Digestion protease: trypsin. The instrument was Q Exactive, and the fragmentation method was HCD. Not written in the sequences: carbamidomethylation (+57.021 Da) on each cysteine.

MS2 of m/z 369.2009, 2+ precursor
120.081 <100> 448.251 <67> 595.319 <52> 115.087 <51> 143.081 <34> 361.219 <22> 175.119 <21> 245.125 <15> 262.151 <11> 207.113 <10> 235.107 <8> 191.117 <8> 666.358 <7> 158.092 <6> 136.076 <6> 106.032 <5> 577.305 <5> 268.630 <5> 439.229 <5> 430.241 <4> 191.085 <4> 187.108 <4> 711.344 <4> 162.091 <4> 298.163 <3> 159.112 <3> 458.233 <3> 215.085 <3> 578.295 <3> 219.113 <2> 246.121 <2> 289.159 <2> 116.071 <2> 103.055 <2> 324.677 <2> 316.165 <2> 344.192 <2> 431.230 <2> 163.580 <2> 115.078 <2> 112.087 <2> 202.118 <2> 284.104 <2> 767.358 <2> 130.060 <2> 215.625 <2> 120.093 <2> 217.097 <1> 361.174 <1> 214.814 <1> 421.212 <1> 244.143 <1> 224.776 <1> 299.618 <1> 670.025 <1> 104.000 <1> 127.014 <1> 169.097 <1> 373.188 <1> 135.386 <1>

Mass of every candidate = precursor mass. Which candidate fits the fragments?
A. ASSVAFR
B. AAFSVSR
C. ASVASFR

(B)
Number of matched b and y ions: 2 for A, 8 for B and 2 for C.

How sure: 0.99
Matched peaks:
112.087 immonium R-NH3
115.087 a2
120.081 immonium F
143.081 b2
158.092 y1-NH3
159.112 int. SV-CO
169.097 int. SV-H2O
175.119 y1
187.108 int. SV
191.117 int. AF-CO
207.113 int. FS-CO
215.625 y4-H2O(2+)
217.097 int. FS-H2O
219.113 int. AF
235.107 int. FS
244.143 y2-H2O
245.125 y2-NH3
262.151 y2
289.159 y5-H2O(2+)
298.163 y5(2+)
324.677 y6-H2O(2+)
344.192 y3-NH3
361.219 y3
430.241 y4-H2O
448.251 y4
577.305 y5-H2O
578.295 y5-NH3
595.319 y5
666.358 y6